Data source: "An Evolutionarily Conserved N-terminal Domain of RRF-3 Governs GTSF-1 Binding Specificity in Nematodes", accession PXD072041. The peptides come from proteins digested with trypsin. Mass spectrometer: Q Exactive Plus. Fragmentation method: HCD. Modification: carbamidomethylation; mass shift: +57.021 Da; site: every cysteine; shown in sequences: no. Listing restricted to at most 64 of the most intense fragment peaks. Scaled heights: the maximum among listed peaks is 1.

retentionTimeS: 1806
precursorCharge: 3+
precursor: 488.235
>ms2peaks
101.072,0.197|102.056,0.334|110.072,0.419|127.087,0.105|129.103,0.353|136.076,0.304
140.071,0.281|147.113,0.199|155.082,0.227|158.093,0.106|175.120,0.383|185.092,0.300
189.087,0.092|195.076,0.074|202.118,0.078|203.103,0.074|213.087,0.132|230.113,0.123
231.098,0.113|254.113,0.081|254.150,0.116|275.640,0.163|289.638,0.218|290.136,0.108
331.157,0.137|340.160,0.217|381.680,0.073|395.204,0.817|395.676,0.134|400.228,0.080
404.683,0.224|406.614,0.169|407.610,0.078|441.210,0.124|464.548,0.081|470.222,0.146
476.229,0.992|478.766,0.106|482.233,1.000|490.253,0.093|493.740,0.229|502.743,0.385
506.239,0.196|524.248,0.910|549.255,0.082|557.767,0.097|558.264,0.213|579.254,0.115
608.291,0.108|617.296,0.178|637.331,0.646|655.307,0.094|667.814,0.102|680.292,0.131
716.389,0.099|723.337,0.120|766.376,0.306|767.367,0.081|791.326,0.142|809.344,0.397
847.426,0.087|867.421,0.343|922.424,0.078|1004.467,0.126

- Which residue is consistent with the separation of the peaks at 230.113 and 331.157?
  For a gap of 101.044, the match is threonine (T), with residue mass 101.048.

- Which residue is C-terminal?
  It is arginine (R).

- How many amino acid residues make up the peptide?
  A total of 12 residues.

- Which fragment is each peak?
  101.07 is a1 | 102.06 is imm E | 110.07 is imm H | 136.08 is imm Y | 158.09 is y1-NH3 | 175.12 is y1 | 185.09 is int TT-H2O | 202.12 is a2 | 203.10 is int TT | 213.09 is b2-NH3 | 230.11 is b2 | 231.10 is int TE | 254.11 is y4-NH3²⁺ | 289.64 is b5-H2O²⁺ | 331.16 is b3 | 340.16 is b6-H2O²⁺ | 395.20 is y3 | 404.68 is b7-H2O²⁺ | 441.21 is b4-H2O | 470.22 is b8²⁺ | 482.23 is prec-H2O³⁺ | 493.74 is y8-H2O²⁺ | 502.74 is y8²⁺ | 506.24 is y4-H2O | 524.25 is y4 | 557.77 is y9-H2O²⁺ | 558.26 is y9-NH3²⁺ | 579.25 is b5-NH3 | 608.29 is y10-H2O²⁺ | 617.30 is y10²⁺ | 637.33 is y5 | 667.81 is y11²⁺ | 680.29 is b6-NH3 | 766.38 is y6 | 809.34 is b7-NH3 | 867.42 is y7 | 922.42 is b8-NH3 | 1004.47 is y8

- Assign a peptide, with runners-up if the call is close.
  #1 QTTQHTEIEGYR, 99%

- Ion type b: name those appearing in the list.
  b2, b3 and b8.

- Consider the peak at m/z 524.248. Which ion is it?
  The signal at m/z 524.248 corresponds to y4, namely the last 4 residues (EGYR), charge 1+.

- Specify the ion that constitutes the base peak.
  You are looking at prec-H2O³⁺ at m/z 482.233, which corresponds to the whole peptide after loss of water.

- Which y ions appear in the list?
  y1, y3, y4, y5, y6, y7, y8, y10 and y11.